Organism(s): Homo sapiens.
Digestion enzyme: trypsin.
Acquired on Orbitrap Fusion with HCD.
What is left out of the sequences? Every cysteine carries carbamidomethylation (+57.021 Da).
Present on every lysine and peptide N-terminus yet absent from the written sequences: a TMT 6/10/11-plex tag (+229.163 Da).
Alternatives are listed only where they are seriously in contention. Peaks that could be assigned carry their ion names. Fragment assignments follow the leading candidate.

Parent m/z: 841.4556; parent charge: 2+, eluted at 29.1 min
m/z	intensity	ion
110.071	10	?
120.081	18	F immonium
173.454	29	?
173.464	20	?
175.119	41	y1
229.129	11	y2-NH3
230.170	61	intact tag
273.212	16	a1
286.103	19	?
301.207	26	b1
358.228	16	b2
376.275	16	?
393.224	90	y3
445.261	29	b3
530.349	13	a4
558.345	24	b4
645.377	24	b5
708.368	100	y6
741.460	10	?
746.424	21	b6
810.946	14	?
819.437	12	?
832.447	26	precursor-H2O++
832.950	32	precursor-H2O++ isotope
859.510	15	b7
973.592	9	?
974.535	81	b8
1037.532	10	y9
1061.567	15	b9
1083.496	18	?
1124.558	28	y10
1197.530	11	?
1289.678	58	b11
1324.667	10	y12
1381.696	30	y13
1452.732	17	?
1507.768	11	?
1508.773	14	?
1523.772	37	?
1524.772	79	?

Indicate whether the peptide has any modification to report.
No, none.

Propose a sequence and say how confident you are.
AGSISTLDSLDFAR
Match confidence: confident, 99%

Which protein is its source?
RAB11-binding protein RELCH (RELCH, Q9P260), residues 178 to 191.

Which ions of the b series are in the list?
b1, b2, b3, b4, b5, b6, b7, b8, b9 and b11.

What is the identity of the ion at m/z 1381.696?
The m/z 1381.696 peak is y13, meaning the last 13 residues (GSISTLDSLDFAR), charge 1+.